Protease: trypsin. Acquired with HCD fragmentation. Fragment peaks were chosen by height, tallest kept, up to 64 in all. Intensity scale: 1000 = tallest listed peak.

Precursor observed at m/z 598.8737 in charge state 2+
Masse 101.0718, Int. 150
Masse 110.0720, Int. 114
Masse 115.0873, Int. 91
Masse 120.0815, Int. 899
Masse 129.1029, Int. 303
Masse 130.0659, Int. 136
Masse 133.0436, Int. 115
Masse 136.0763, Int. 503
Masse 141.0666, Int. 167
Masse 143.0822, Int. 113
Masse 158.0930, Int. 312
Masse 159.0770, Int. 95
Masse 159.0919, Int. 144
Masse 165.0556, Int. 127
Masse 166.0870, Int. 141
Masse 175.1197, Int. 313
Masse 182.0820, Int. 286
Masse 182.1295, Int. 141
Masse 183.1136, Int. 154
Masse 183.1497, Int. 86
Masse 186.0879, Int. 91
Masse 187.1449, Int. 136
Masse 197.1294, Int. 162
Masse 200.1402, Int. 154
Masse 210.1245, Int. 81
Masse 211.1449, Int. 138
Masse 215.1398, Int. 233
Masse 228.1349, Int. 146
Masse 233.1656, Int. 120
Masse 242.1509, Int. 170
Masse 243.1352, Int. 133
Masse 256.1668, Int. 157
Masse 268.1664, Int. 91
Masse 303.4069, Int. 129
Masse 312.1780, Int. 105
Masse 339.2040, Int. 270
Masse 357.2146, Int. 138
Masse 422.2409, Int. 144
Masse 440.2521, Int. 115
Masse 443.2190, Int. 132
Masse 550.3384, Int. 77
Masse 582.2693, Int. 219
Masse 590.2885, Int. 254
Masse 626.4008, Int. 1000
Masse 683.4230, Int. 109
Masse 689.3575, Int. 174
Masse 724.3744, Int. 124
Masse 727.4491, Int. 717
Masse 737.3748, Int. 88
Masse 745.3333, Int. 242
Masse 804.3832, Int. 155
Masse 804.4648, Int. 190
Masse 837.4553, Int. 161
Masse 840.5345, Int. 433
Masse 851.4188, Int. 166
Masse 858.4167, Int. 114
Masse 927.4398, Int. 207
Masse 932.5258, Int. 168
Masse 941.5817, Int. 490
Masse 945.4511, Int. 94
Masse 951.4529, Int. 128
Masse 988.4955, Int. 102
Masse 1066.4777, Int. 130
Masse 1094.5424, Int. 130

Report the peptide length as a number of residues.
Number of residues: 12.

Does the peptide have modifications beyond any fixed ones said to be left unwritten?
No, there is none to report.

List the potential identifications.
AALTLTPAAVLR (near certain)

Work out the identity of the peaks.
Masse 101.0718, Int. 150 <n/a>
Masse 110.0720, Int. 114 <n/a>
Masse 115.0873, Int. 91 <a2>
Masse 120.0815, Int. 899 <n/a>
Masse 129.1029, Int. 303 <n/a>
Masse 130.0659, Int. 136 <n/a>
Masse 133.0436, Int. 115 <n/a>
Masse 136.0763, Int. 503 <n/a>
Masse 141.0666, Int. 167 <n/a>
Masse 143.0822, Int. 113 <b2>
Masse 158.0930, Int. 312 <y1-NH3>
Masse 159.0770, Int. 95 <n/a>
Masse 159.0919, Int. 144 <n/a>
Masse 165.0556, Int. 127 <n/a>
Masse 166.0870, Int. 141 <n/a>
Masse 175.1197, Int. 313 <y1>
Masse 182.0820, Int. 286 <n/a>
Masse 182.1295, Int. 141 <n/a>
Masse 183.1136, Int. 154 <n/a>
Masse 183.1497, Int. 86 <n/a>
Masse 186.0879, Int. 91 <n/a>
Masse 187.1449, Int. 136 <n/a>
Masse 197.1294, Int. 162 <n/a>
Masse 200.1402, Int. 154 <n/a>
Masse 210.1245, Int. 81 <n/a>
Masse 211.1449, Int. 138 <n/a>
Masse 215.1398, Int. 233 <n/a>
Masse 228.1349, Int. 146 <n/a>
Masse 233.1656, Int. 120 <n/a>
Masse 242.1509, Int. 170 <int. AAV>
Masse 243.1352, Int. 133 <n/a>
Masse 256.1668, Int. 157 <b3>
Masse 268.1664, Int. 91 <n/a>
Masse 303.4069, Int. 129 <n/a>
Masse 312.1780, Int. 105 <n/a>
Masse 339.2040, Int. 270 <b4-H2O>
Masse 357.2146, Int. 138 <b4>
Masse 422.2409, Int. 144 <n/a>
Masse 440.2521, Int. 115 <n/a>
Masse 443.2190, Int. 132 <n/a>
Masse 550.3384, Int. 77 <n/a>
Masse 582.2693, Int. 219 <n/a>
Masse 590.2885, Int. 254 <n/a>
Masse 626.4008, Int. 1000 <y6>
Masse 683.4230, Int. 109 <n/a>
Masse 689.3575, Int. 174 <n/a>
Masse 724.3744, Int. 124 <n/a>
Masse 727.4491, Int. 717 <y7>
Masse 737.3748, Int. 88 <n/a>
Masse 745.3333, Int. 242 <n/a>
Masse 804.3832, Int. 155 <n/a>
Masse 804.4648, Int. 190 <n/a>
Masse 837.4553, Int. 161 <n/a>
Masse 840.5345, Int. 433 <y8>
Masse 851.4188, Int. 166 <n/a>
Masse 858.4167, Int. 114 <n/a>
Masse 927.4398, Int. 207 <n/a>
Masse 932.5258, Int. 168 <n/a>
Masse 941.5817, Int. 490 <y9>
Masse 945.4511, Int. 94 <n/a>
Masse 951.4529, Int. 128 <n/a>
Masse 988.4955, Int. 102 <n/a>
Masse 1066.4777, Int. 130 <n/a>
Masse 1094.5424, Int. 130 <n/a>

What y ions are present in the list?
y1, y6, y7, y8 and y9.